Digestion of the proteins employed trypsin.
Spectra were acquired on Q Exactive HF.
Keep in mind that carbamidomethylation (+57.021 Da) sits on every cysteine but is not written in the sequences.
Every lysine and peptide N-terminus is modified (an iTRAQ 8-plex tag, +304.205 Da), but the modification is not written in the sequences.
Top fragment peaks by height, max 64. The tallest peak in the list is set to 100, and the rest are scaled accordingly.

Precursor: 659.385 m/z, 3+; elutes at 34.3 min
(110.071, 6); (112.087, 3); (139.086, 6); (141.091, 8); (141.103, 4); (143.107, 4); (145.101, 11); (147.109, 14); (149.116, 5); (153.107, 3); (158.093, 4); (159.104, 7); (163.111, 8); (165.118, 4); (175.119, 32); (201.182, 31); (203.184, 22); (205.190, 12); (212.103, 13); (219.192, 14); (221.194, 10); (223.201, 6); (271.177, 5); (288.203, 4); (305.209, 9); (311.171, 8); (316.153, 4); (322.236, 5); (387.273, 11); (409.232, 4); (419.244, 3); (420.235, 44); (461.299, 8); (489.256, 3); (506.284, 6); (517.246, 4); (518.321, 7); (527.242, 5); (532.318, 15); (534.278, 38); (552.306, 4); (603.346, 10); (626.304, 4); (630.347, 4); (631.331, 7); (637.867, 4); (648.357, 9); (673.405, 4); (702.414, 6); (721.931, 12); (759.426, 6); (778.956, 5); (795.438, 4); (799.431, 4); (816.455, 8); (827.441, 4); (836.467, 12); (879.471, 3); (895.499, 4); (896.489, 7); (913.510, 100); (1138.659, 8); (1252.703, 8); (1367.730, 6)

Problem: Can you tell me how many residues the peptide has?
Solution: Residue count: 12.

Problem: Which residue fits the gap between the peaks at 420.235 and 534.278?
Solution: Observed difference: 114.043. Matching residue: asparagine (N). Residue mass: 114.043.

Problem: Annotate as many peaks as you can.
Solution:
imm(R-NH3): 112.087
y1-NH3: 158.093
y1: 175.119
int(NP): 212.103
y2-NH3: 271.177
y2: 288.203
int(PNV): 311.171
y3: 387.273
b1: 420.235
a2: 506.284
b2-NH3: 517.246
int(PNVSE): 527.242
b4++: 532.318
b2: 534.278
y5: 603.346
b3: 631.331
b6++: 637.867
y9++: 673.405
y6: 702.414
y10++: 721.931
y11++: 778.956
b9++: 795.438
y7-NH3: 799.431
y7: 816.455
b10-NH3++: 836.467
y8-H2O: 895.499
y8-NH3: 896.489
y8: 913.510

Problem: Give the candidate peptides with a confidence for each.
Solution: DNPKPNVSEVLR
Posterior probability: 0.99

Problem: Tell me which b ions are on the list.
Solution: b1, b2, b3, b4, b6 and b9.

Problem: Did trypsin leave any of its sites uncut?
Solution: Missed sites: 0.